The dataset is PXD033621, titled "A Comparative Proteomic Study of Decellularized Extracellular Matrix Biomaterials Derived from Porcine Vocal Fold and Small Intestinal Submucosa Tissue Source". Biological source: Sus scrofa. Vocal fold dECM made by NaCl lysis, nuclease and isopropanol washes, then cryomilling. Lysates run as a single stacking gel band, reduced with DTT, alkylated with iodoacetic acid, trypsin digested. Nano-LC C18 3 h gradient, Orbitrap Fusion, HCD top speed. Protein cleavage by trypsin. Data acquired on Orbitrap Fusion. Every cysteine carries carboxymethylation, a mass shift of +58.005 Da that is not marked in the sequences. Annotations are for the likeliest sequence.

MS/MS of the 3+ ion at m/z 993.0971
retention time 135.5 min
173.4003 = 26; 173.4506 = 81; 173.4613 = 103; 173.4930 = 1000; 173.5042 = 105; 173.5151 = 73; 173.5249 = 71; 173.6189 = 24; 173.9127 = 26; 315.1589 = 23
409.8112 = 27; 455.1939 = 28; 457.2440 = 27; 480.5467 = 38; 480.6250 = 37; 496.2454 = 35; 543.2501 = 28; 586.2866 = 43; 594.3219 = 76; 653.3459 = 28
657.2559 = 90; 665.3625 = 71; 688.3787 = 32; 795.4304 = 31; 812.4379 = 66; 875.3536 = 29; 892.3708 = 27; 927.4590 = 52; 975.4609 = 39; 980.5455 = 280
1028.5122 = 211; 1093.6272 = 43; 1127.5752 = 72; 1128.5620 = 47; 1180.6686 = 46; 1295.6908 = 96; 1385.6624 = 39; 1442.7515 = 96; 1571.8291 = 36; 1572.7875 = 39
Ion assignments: y5 (594.3219) | y6 +A (665.3625) | y7 +F (812.4379) | y8 +D (927.4590) | y9 +T (1028.5122) | y10 +V (1127.5752) | y12 +EE (1385.6624) | b5 (496.2454) | b6 +C (657.2559) | int(PPVC) (455.1939)
Leading candidate: DSPPVCPVDASGCFTEEVTDFAGQYVK (confidence 90%)
Chemical formula: C129H189N29O48S2; Error: +0.5 ppm; Share of listed intensity explained: 22%; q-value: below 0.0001; From protein: Isoleucine--tRNA ligase, cytoplasmic (IARS1, A0A8D0NUF4); Residues: 345-371
Probably co-isolated: IGDQEFDSLPALLEFYK, 2+, precursor 993.00. Ions: y3 (457.2440) | y4 (586.2866) | b8 (892.3708) | y8 (980.5455) | y9 (1093.6272) | y10 (1180.6686) | y11 (1295.6908) | y12 (1442.7515)